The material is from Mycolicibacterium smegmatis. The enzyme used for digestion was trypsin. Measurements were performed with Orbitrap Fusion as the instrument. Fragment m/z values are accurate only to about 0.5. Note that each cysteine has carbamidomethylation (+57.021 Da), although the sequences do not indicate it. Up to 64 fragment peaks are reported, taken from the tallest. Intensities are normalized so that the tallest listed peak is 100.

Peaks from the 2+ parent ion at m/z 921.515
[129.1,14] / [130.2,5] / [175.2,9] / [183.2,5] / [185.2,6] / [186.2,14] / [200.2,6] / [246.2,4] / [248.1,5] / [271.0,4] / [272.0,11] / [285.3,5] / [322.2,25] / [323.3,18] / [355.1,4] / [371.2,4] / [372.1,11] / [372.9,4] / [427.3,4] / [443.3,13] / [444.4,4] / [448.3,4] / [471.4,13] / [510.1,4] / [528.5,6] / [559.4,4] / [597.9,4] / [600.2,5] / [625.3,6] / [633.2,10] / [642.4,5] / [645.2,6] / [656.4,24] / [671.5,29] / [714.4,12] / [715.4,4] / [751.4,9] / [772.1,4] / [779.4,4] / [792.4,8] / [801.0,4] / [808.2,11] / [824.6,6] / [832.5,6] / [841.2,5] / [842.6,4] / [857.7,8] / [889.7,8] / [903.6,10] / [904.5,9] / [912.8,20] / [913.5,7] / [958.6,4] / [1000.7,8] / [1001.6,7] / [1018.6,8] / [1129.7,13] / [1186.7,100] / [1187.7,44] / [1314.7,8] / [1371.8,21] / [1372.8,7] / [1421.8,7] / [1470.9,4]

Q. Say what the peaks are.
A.
175.2 y1
183.2 b2-NH3
200.2 b2
355.1 b4-NH3
372.1 b4
443.3 a5
471.4 b5
528.5 b6
656.4 b7
792.4 y8
824.6 b9
857.7 y18^2
903.6 b10-H2O or y9-H2O
912.8 parent-H2O^2
1000.7 y10-H2O
1018.6 y10
1186.7 y12
1187.7 y12 M+1
1314.7 y13
1371.8 y14
1372.8 y14 M+1
1421.8 b15-NH3
1470.9 y15

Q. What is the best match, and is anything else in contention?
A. KATAVGKPAPEGFLAAASR (confidence 0.99)

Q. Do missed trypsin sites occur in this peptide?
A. No cut occurred after K1, so the count is 1.